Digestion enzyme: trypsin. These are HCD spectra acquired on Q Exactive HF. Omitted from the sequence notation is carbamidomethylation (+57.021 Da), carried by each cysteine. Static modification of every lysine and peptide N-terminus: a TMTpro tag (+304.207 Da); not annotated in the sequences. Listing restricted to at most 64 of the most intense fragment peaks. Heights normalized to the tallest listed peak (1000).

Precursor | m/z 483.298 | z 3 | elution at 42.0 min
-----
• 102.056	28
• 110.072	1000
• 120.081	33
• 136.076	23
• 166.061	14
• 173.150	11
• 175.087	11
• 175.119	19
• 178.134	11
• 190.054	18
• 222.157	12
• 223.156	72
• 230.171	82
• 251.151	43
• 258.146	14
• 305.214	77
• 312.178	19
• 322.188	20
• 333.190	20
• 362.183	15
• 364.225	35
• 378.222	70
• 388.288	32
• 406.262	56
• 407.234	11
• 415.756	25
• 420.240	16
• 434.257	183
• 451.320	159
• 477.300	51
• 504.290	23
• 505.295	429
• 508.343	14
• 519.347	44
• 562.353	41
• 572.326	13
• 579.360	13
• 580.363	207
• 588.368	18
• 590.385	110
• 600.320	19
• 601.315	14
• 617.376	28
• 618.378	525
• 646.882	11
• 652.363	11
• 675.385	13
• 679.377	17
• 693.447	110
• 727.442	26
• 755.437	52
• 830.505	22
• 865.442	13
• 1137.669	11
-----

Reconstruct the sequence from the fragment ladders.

The precursor at m/z 483.298, charge 3+, has a neutral mass of 1446.872 Da.

From a start of water plus a proton (19.018), the y ions read from the C-terminal end:
y1 451.320: +432.302 = K(+304.21)
y2 580.363: +129.043 = E
y3 693.447: +113.084 = L/I
y4 830.505: +137.058 = H
Taking the last y ion from MH+ leaves 617.37 = a gap of unknown composition

Reading the b ions from the N-terminus, with a proton (1.007) as the start:
b1 434.257: +433.250 = E with the terminal +304.21
b2 505.295: +71.038 = A
b3 618.378: +113.083 = L/I
b4 755.437: +137.059 = H
Spacing between the final b ion and MH+ minus water: 674.43 = a gap of unknown composition

The peptide in the match is EALHIEK, at 1446.869 Da by calculation. The masses do not tell L from I, so that choice is not read from the ladders.

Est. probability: 99%
Assigned peaks: imm E (102.056), imm H (110.072), int(LH-CO) (223.156), int(LH) (251.151), intact tag (305.214), int(ALH) (322.188), b4(2+) (378.222), a1 (406.262), y4(2+) (415.756), b1 (434.257), y1 (451.320), b2 (505.295), y2-H2O (562.353), y2 (580.363), a3 (590.385), b3 (618.378), y3 (693.447), a4 (727.442), b4 (755.437), y4 (830.505)